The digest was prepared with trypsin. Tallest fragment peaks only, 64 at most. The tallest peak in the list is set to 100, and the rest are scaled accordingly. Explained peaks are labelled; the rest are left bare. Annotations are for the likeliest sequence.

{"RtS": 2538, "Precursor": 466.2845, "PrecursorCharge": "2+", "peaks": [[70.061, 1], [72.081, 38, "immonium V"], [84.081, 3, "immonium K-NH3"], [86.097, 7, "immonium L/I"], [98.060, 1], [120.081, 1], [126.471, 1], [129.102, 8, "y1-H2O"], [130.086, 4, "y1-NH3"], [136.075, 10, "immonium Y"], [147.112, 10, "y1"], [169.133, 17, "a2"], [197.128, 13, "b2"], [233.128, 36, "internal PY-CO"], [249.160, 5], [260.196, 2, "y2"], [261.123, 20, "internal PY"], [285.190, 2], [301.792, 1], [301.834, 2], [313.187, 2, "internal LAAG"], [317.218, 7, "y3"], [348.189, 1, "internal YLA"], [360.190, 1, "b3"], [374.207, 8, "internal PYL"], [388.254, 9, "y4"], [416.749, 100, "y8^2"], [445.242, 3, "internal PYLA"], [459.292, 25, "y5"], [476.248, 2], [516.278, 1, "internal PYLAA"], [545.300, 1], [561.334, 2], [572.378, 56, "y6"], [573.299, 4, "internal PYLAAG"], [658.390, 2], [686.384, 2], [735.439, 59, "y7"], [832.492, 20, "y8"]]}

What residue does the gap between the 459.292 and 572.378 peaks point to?
The distance between the peaks is 113.086, which fits the residue mass of leucine or isoleucine (L/I), 113.084.

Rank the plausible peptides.
VPYLAAGLK 0.99

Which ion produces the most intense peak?
The peak at m/z 416.749 is y8^2: the last 8 residues (PYLAAGLK), charge 2+.

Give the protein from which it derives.
Inosine-5'-monophosphate dehydrogenase (SMACR_02848, A0A8S8ZTT4), residues 479 to 487.

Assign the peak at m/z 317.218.
The signal at m/z 317.218 is annotated y3: the last 3 residues (GLK), charge 1+.